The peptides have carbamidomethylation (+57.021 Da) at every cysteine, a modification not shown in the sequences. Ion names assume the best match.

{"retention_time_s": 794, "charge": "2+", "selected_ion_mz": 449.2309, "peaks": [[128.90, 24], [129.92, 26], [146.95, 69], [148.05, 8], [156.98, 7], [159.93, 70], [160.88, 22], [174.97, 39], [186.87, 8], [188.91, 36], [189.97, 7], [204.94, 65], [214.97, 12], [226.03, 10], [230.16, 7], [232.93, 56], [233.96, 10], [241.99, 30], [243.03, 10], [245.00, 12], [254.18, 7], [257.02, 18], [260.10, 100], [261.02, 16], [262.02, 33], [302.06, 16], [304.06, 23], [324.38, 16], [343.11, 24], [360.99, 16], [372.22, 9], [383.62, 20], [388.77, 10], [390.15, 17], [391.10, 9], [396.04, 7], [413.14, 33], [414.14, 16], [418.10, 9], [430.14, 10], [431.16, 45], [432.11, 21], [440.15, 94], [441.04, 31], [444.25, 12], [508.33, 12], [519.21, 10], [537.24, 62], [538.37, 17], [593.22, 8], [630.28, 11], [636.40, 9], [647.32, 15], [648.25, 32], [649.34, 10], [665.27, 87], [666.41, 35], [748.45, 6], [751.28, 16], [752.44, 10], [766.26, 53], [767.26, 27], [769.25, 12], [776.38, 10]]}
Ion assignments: y1-H2O = 128.90 | y1 = 146.95 | a2 = 204.94 | b2-H2O = 214.97 | b2 = 232.93 | y2-NH3 = 245.00 | y2 = 262.02 | b3-H2O = 343.11 | b3 = 360.99 | y6²⁺ = 383.62 | y3 = 390.15 | parent-H2O²⁺ = 440.15 | y4-H2O = 519.21 | y4 = 537.24 | y4+i = 538.37 | y5 = 665.27 | y5+i = 666.41 | b6 = 751.28 | y6 = 766.26 | y6+i = 767.26
Proposed peptides:
  MTQFKDK (0.99)
Calculated monoisotopic mass: 896.4426 Da | Matched intensity: 47% | Backbone bonds with an ion: 6 of 6 | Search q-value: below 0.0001 | Precursor neutral mass: 896.447 Da | Order not shown by the fragments: none

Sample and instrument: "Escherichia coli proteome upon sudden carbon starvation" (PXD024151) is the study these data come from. Sample source (organism): Escherichia coli. Proteins were subjected to digestion with trypsin. Spectra from LTQ Orbitrap Elite, fragmentation method CID. Fragment masses are of low resolution, good to about 0.5 m/z.